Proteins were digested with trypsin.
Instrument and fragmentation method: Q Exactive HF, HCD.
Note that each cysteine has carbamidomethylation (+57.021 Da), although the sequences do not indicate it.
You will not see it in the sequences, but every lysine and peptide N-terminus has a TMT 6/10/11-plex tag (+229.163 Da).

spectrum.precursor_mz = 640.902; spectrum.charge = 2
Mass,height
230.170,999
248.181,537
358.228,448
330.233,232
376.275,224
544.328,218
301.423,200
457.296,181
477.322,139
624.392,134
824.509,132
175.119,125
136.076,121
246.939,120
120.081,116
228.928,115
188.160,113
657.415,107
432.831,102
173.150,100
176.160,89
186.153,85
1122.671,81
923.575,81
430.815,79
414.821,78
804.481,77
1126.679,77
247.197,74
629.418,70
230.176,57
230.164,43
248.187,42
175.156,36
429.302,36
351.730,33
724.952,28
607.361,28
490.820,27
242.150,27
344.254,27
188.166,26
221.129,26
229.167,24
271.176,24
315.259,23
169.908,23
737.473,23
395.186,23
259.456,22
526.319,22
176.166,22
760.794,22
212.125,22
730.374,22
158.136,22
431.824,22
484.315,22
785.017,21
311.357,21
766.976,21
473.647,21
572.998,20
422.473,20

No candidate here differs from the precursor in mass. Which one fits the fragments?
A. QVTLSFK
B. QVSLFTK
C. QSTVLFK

Answer: B
Ion matches (b and y): 5 for A, 11 for B and 3 for C.

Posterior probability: 99%
What each peak is:
120.08 immonium F
230.17 whole tag
330.23 a1+
358.23 b1+
376.28 y1+
429.30 a2+
457.30 b2+
477.32 y2+
526.32 b3-H2O+
544.33 b3+
607.36 y3-NH3+
624.39 y3+
629.42 a4+
657.42 b4+
737.47 y4+
804.48 b5+
824.51 y5+
923.58 y6+